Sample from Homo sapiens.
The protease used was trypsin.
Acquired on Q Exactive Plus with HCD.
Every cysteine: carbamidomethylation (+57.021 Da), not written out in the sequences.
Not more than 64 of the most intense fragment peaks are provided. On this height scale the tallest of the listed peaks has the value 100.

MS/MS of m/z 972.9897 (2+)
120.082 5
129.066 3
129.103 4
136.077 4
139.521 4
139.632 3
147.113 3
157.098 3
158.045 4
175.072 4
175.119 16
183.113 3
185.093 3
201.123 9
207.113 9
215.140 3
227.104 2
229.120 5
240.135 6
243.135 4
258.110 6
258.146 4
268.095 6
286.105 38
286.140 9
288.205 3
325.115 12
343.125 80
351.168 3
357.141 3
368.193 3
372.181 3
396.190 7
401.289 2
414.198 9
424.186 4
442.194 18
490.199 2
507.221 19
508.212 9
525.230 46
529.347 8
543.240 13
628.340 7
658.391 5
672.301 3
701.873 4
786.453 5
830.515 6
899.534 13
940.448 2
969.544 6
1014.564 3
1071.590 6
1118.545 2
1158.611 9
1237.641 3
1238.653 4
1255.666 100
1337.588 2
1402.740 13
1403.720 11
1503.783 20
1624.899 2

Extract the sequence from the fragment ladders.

Precursor at m/z 972.9897 and 2+, hence neutral mass 1943.965 Da.

y ions read from the C-terminal end; the starting point is water plus a proton (19.018):
y1 175.119: +156.101 = R
y2 288.205: +113.086 = L/I
y3 401.289: +113.084 = L/I
y4 529.347: +128.058 = Q
y5 658.391: +129.044 = E
y6 786.453: +128.062 = Q
y7 899.534: +113.081 = L/I
y8 1014.564: +115.030 = D
y9 1071.590: +57.026 = G
y10 1158.611: +87.021 = S
y11 1255.666: +97.055 = P
y12 1402.740: +147.074 = F
y13 1503.783: +101.043 = T
Beyond the last y ion, up to the whole peptide (MH+): 441.19 = an unread stretch

b ladder, starting at 1.007 for a proton, read from the N-terminus:
b1 158.045: +157.038 = E with the terminal +27.99
b2 286.105: +128.060 = Q
b3 343.125: +57.020 = G
b4 442.194: +99.069 = V
b5 543.240: +101.046 = T

The match is [Formyl]-EQGVTFPSGDIQEQLIR (calculated mass 1943.959 Da). The mass differences alone cannot distinguish L from I.

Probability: 90%
Assigned peaks: 1255.666: y11, 343.125: b3, 525.230: b5-H2O, 286.105: b2, 1503.783: y13, 442.194: b4, 175.119: y1, 899.534: y7, 1402.740: y12, 543.240: b5, 325.115: b3-H2O, 414.198: a4, 286.140: internal GDI, 1158.611: y10, 201.123: internal VT, 529.347: y4, 628.340: y11++, 240.135: internal GVT-H2O, 258.110: a2, 268.095: b2-H2O, 1071.590: y9, 229.120: internal DI, 658.391: y5, 120.082: imm(F), 786.453: y6, 258.146: internal GVT, 129.103: internal GV-CO, 424.186: b4-H2O, 1238.653: y11-NH3, 158.045: b1, 701.873: y12++, 672.301: b6-H2O, 183.113: internal VT-H2O, 357.141: internal PSGD, 288.205: y2, 185.093: internal PS, 1014.564: y8, 157.098: internal GV, 401.289: y3